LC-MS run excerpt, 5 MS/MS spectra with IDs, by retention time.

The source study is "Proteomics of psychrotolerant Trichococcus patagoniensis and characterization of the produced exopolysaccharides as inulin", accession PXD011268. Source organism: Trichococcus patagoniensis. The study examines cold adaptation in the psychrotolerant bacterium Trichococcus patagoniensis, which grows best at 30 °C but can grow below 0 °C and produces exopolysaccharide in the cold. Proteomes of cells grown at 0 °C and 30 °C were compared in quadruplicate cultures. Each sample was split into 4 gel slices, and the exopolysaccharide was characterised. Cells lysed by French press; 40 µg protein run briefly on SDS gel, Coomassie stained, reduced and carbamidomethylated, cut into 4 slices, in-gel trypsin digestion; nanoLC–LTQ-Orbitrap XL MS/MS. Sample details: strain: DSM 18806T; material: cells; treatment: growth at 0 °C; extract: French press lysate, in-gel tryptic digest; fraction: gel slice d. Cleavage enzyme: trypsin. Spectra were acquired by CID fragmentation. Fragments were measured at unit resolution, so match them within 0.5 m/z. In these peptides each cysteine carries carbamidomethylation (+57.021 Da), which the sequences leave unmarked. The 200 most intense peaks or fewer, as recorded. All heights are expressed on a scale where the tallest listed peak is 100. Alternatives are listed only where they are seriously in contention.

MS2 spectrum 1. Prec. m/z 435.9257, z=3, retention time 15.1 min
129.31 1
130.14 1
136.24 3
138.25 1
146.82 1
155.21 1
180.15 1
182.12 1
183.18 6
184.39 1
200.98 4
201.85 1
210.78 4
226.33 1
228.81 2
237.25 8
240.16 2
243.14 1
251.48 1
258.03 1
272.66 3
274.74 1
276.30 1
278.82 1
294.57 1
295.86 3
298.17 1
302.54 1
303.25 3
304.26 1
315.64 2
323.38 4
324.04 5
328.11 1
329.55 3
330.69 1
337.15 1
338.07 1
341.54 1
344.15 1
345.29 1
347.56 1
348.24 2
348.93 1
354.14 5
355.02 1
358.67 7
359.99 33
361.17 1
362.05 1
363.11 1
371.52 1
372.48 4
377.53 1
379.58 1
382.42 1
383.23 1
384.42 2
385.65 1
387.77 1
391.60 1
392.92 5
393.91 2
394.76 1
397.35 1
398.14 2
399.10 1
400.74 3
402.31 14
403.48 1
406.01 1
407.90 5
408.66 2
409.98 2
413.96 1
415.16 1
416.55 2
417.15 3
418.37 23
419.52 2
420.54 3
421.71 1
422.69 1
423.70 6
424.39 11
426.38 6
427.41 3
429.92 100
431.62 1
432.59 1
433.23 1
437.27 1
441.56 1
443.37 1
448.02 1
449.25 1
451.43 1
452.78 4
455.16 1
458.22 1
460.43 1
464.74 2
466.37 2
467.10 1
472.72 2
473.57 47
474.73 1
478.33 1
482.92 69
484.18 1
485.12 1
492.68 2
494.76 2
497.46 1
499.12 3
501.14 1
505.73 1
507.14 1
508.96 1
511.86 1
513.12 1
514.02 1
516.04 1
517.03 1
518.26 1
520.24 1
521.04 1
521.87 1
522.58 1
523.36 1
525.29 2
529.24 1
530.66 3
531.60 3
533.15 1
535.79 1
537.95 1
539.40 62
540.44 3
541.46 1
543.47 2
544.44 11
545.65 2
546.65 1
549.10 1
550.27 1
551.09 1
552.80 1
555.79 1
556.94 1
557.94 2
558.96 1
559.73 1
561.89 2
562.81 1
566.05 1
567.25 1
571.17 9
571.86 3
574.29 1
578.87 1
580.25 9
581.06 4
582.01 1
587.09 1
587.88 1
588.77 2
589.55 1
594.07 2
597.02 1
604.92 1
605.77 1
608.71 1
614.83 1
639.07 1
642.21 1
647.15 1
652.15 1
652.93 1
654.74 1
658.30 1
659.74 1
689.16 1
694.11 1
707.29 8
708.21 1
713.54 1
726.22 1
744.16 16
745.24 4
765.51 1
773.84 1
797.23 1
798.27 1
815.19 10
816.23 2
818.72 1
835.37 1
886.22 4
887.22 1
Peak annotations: y2 (303.25), y3 (402.31), y4 (473.57), y4++ (237.25), y5 (544.44), y7++ (418.37), y8++ (482.92), y9++ (539.40), y9+++ (359.99), b8++ (452.78), b10++ or y10-H2O++ (580.25), parent-H2O+++ (429.92), imm Y (136.24), y3 isotope (403.48), y4 isotope (474.73)
Candidate: EVIEKYAAVRK [99%]
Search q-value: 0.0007
Species: Trichococcus patagoniensis
Measured neutral mass: 1304.755 Da
Stretches of unproven order: E1-V2, K5-Y6, R10-K11

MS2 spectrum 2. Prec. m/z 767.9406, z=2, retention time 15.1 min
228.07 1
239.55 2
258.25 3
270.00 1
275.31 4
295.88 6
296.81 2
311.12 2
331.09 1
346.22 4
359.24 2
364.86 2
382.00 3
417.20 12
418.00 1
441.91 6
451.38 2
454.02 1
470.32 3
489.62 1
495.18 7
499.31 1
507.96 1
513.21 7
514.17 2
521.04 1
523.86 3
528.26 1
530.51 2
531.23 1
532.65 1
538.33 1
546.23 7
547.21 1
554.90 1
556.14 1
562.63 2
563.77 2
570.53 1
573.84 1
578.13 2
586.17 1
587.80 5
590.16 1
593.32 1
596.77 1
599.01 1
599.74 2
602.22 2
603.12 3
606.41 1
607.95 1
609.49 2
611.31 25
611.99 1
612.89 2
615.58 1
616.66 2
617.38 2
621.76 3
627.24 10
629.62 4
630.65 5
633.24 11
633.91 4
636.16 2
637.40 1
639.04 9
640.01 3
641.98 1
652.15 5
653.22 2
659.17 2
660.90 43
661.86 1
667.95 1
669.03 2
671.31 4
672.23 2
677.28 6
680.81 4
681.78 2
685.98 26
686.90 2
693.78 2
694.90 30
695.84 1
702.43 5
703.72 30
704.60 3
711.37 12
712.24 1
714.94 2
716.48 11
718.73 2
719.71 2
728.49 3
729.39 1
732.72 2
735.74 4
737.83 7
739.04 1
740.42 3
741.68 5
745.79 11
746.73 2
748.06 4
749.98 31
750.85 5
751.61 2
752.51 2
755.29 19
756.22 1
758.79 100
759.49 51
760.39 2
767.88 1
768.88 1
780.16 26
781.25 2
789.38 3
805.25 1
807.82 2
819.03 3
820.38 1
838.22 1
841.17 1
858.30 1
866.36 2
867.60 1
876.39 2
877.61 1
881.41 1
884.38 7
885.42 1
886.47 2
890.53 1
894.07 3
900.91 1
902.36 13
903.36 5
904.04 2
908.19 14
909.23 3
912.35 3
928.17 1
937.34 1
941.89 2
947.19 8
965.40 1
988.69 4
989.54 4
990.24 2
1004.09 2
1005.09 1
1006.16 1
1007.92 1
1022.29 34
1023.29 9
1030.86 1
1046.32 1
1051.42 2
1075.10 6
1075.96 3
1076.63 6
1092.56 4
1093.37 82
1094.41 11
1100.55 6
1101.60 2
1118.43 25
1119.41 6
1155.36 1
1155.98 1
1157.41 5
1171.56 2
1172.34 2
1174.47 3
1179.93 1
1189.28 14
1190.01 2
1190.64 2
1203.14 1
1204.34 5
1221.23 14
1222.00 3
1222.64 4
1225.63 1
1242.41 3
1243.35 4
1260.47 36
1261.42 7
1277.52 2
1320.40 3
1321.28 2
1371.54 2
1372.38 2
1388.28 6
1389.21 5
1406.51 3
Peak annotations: y4 (417.20), y5 (546.23), y6 (633.24), y7 (780.16), y8 (908.19), y9 (1022.29), y10 (1093.37), y11++ (611.31), y12++ (660.90), y13++ (711.37), b5 (513.21), b6 (627.24), b7 (755.29), b8 (902.36), b9 (989.54), b10 (1118.43), b12 (1260.47), b13++ (694.90), b5-H2O (495.18), b8-H2O (884.38), b12-H2O (1242.41), b13-NH3 (1371.54), parent-H2O++ (758.79), y4 isotope (418.00), b5 isotope (514.17), y5 isotope (547.21), b7 isotope (756.22), y7 isotope (781.25), b8-H2O isotope (885.42), b8 isotope (903.36), y8 isotope (909.23), y9 isotope (1023.29), y10 isotope (1094.41), b10 isotope (1119.41), b12 isotope (1261.42), b13-NH3 isotope (1372.38)
Candidate: LTVKANKFSEAAQK [99%]
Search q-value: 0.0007
Species: Trichococcus patagoniensis
Measured neutral mass: 1533.867 Da
Stretches of unproven order: none

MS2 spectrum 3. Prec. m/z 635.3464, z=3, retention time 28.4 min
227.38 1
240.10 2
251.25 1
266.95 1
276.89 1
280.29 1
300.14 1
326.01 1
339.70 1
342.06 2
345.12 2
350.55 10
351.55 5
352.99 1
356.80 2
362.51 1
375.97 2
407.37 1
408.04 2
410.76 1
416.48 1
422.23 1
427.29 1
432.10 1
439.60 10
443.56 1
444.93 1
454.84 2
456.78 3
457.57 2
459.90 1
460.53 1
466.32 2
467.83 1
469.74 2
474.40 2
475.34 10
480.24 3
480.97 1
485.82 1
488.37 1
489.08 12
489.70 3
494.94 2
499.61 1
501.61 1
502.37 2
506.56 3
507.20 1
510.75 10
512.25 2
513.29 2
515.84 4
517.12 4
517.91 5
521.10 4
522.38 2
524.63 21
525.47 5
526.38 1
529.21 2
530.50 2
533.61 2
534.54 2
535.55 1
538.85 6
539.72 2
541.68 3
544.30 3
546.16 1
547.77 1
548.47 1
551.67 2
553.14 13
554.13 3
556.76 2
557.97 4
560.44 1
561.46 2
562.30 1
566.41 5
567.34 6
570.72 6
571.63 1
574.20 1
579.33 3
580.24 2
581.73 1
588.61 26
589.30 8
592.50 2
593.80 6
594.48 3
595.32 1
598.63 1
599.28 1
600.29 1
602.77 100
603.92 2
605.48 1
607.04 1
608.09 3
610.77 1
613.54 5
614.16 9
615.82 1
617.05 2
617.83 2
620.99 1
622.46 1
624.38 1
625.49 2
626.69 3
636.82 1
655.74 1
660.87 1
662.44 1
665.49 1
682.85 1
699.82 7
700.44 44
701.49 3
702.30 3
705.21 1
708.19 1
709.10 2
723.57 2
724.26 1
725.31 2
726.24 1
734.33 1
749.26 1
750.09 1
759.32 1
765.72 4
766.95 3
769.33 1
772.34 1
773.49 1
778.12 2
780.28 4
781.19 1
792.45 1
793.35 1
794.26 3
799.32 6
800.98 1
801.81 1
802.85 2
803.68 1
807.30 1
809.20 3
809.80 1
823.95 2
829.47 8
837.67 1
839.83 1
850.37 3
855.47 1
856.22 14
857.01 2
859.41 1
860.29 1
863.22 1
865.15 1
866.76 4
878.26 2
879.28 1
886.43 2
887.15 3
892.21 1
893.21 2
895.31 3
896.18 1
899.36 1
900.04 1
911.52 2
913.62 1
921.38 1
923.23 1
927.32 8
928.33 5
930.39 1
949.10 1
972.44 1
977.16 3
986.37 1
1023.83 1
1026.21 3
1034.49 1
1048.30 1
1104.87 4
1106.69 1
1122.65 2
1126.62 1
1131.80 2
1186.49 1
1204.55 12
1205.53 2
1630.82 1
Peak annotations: y3 (345.12), y6 (700.44), y7 (799.32), y8 (856.22), y9 (927.32), y13++ (725.31), b3 (342.06), b7++ (439.60), b8++ (489.08), b9++ (524.63), b10++ (553.14), b11 (1204.55), b11++ (602.77), b14++ (780.28), y6++ or b9+++ (350.55), y6 isotope (701.49), y9 isotope (928.33), b11 isotope (1205.53)
Candidate: RGKIM(ox)FEVAGVPEEVAR [99%]
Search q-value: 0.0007
Species: Trichococcus patagoniensis
Measured neutral mass: 1903.017 Da
Stretches of unproven order: R1-K3, M5-E7, P12-E14, V15-R17

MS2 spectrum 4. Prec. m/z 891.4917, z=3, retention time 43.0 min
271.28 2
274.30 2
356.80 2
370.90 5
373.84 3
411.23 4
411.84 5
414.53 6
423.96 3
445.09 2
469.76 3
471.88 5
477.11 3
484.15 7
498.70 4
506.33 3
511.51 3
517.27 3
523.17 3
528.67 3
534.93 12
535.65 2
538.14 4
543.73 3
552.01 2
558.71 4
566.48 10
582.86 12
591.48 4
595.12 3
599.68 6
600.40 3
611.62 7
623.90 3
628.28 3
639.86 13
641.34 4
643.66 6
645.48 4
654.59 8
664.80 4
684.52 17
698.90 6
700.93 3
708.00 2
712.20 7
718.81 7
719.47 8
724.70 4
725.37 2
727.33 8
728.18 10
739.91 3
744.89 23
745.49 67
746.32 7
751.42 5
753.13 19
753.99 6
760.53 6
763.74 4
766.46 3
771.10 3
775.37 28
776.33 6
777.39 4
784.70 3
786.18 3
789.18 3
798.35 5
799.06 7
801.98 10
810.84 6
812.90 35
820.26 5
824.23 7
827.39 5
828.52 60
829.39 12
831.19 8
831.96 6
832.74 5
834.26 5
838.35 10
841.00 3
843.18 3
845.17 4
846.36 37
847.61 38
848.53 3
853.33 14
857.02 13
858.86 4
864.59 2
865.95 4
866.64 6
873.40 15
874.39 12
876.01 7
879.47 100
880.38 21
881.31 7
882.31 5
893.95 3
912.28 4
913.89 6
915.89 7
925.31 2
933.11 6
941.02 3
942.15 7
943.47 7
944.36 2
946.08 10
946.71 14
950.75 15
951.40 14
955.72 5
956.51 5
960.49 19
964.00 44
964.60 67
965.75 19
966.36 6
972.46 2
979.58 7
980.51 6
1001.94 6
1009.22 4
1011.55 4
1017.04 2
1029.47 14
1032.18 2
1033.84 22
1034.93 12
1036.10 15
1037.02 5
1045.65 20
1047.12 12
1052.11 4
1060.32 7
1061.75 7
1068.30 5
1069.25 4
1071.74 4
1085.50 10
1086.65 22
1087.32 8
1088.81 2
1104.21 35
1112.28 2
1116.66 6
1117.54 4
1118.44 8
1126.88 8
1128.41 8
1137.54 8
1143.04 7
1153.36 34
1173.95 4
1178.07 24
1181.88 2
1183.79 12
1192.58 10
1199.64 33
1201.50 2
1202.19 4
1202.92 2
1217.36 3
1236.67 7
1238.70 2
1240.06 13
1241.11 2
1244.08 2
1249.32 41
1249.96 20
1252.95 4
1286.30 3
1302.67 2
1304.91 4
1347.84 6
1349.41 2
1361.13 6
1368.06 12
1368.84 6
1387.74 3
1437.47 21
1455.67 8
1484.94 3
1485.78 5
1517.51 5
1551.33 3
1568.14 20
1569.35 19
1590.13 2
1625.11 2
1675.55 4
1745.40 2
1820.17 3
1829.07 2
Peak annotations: y6 (745.49), y7 (846.36), y9 (1047.12), y10 (1104.21), y20++ (1045.65), b9 (824.23), b12 (1153.36), b15 (1455.67), b18++ (857.02), b20++ (964.60), b25++ (1249.32), y9-H2O (1029.47), y10-NH3 (1087.32), y18-H2O++ (951.40), y4 or y15-H2O+++ (534.93), b15++ or y6-NH3 (728.18), y15-H2O++ or y23+++ (801.98), y18++ or y8 (960.49), y6 isotope (746.32)
Candidate: AVVELAGIADITSKSLGSNTPINM(ox)VR [99%]
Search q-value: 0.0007
Species: Trichococcus patagoniensis
Measured neutral mass: 2671.453 Da
Stretches of unproven order: A1-A6, G7-A9, D10-T12, S13-S15, P21-V25

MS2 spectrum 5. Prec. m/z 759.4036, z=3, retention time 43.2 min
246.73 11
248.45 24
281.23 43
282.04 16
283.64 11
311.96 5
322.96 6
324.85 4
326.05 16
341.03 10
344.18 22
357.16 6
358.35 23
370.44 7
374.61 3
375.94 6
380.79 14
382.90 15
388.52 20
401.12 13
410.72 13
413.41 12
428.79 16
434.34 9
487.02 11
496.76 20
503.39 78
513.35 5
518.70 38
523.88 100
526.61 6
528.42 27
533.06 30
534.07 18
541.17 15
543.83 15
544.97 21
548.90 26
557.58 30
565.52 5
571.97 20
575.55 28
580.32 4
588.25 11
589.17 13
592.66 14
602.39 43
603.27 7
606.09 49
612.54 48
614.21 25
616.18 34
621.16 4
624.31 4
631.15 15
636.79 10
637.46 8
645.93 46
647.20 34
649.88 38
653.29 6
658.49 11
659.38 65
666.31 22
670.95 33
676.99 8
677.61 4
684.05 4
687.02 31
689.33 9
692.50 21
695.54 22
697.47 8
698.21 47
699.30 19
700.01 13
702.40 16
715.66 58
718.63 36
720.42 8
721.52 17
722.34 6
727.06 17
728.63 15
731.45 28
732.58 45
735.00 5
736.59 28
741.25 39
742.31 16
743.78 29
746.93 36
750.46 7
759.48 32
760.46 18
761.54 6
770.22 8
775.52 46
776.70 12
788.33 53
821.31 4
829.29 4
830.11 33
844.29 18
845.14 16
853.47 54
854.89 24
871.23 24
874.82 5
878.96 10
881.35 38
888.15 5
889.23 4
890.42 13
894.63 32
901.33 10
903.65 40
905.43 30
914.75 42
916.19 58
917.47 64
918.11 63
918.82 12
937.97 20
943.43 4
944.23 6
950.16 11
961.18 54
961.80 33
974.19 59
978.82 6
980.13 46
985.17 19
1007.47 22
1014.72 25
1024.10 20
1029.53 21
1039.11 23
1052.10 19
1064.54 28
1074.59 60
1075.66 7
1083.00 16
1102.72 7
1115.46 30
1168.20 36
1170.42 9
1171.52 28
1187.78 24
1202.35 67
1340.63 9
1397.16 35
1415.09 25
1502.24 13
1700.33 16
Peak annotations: y4 (533.06), y5 (645.93), y7 (890.42), y9 (1074.59), y15++ (917.47), y16++ (974.19), b5 (571.97), b6 (700.01), b7++ (401.12), b9++ (544.97), b10 (1202.35), b3-H2O (311.96), y11++ or b11++ (658.49), y8 or b8 (961.18), y9 isotope (1075.66)
Candidate: LSEIEKTCQLLADEIEKTR [99%]
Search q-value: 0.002
Species: Trichococcus patagoniensis
Measured neutral mass: 2275.189 Da
Stretches of unproven order: L1-E3, C8-Q9, L11-A12, D13-E14, E16-R19